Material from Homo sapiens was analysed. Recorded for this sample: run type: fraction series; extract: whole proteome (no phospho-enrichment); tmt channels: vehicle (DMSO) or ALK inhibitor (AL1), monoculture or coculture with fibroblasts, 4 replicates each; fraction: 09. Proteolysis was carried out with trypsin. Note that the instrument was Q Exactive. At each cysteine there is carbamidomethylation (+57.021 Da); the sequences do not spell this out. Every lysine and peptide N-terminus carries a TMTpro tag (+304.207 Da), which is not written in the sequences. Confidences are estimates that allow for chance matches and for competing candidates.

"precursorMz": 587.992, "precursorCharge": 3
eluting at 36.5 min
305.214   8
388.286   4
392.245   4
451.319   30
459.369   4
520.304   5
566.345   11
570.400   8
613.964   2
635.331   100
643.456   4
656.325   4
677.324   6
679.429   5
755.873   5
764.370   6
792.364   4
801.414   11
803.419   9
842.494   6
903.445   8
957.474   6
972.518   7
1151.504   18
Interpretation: SQDERYIDK
Confidence: 0.99
Elemental formula: C64[13C]14H126N16[15N]4O25
Calculated mass: 1760.9554 Da
Share of listed intensity explained: 68%
Bond coverage: 8 of 8
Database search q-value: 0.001
Observed mass: 1760.954 Da
Ions assigned: b3 (635.331) | y1 (451.319) | y2 (566.345) | cleaved tag (305.214) | b5-NH3 (903.445) | b4 (764.370) | y4 (842.494) | y3 (679.429) | b2 (520.304) | b8^2+ (656.325) | b1 (392.245)